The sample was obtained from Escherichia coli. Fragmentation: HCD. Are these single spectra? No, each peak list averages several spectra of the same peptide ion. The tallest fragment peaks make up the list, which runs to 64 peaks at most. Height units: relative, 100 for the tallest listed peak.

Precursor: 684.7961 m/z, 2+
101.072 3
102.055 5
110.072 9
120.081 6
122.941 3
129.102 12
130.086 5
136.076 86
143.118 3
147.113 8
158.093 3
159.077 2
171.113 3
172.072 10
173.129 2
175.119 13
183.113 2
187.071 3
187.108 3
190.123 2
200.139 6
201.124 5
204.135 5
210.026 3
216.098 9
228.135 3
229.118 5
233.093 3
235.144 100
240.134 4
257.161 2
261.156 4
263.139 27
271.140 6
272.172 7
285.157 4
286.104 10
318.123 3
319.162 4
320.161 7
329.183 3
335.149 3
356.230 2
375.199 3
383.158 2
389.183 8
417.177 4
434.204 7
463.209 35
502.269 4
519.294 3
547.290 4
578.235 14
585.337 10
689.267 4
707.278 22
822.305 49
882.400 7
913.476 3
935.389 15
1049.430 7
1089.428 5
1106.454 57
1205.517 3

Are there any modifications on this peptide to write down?
Yes, this peptide carries carbamidomethylation on C11.

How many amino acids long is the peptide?
Peptide length = 12 residues.

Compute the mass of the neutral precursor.
1367.578 Da; that is (m/z − 1.00728) times 2.

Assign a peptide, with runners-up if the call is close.
YVGNIDEDGAC[Carbamidomethyl]R, confident, 99%

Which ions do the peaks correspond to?
mz,ion
102.055,imm(E)
136.076,imm(Y)
158.093,y1-NH3
172.072,int GN
175.119,y1
200.139,int NI-CO
201.124,int ID-CO
228.135,int NI
229.118,int ID
235.144,a2
263.139,b2
271.140,int VGN
285.157,int GNI
318.123,y2-NH3
320.161,b3
335.149,y2
417.177,b4-NH3
434.204,b4
463.209,y4
519.294,a5
547.290,b5
578.235,y5
689.267,y6-H2O
707.278,y6
822.305,y7
935.389,y8
1049.430,y9
1089.428,y10-NH3
1106.454,y10
1205.517,y11